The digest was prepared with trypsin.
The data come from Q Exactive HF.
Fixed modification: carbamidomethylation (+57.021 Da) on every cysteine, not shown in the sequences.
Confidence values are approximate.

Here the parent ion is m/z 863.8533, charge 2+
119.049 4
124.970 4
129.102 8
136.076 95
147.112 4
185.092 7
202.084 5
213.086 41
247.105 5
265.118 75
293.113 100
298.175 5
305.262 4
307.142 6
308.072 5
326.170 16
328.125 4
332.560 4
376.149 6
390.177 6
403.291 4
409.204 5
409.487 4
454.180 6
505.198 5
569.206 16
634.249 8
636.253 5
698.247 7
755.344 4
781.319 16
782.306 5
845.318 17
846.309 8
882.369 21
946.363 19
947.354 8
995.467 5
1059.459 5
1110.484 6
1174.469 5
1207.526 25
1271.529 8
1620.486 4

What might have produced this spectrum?
YEYPDITFEDM(ox)CK, firm, 99%

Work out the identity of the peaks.
293.113 b(2); 136.076 immonium Y; 265.118 a(2); 213.086 int. PD; 1207.526 y(10)-CH4SO; 882.369 y(7)-CH4SO; 946.363 y(7); 845.318 y(6); 781.319 y(6)-CH4SO; 569.206 y(4); 326.170 int. PDI; 129.102 y(1)-H2O; 1271.529 y(10); 634.249 y(5)-CH4SO; 185.092 int. PD-CO; 698.247 y(5); 454.180 y(3); 307.142 y(2); 376.149 int. YPD; 390.177 y(3)-CH4SO; 1059.459 y(8); 1174.469 y(9); 308.072 int. M(ox)C; 147.112 y(1)

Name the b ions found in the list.
b2.